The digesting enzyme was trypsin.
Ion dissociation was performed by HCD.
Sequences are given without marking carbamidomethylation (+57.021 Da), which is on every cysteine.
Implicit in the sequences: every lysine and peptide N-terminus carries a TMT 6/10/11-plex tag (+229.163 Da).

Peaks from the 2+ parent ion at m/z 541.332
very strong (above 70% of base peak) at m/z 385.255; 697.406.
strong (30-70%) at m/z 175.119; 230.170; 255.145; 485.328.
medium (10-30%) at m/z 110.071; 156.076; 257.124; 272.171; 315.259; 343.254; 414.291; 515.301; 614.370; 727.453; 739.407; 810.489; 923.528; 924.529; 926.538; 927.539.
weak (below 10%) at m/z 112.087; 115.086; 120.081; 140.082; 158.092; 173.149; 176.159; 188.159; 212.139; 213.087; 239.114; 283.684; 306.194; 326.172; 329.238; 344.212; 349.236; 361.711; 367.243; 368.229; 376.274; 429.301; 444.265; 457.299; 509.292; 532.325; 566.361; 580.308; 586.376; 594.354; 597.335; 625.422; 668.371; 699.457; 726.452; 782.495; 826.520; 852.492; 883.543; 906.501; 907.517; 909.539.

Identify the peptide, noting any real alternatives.
LAAPDIPR
Est. probability: 99%

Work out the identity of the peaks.
112.087 imm R-NH3, 158.092 y1-NH3+, 175.119 y1+, 213.087 PD internal, 230.170 tag ion, 255.145 y2-NH3+, 272.171 y2+, 315.259 a1+, 326.172 PDI internal, 343.254 b1+, 367.243 y3-H2O+, 368.229 y3-NH3+, 385.255 y3+, 414.291 b2+, 485.328 b3+, 532.325 precursor-H2O++, 580.308 y5-NH3+, 597.335 y5+, 668.371 y6+, 697.406 b5+, 739.407 y7+, 782.495 a6+, 810.489 b6+

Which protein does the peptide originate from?
Adhesion G-protein coupled receptor G1 (Adgrg1, Q8K209, Mus musculus), residues 72 to 79.

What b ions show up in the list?
b1, b2, b3, b5 and b6.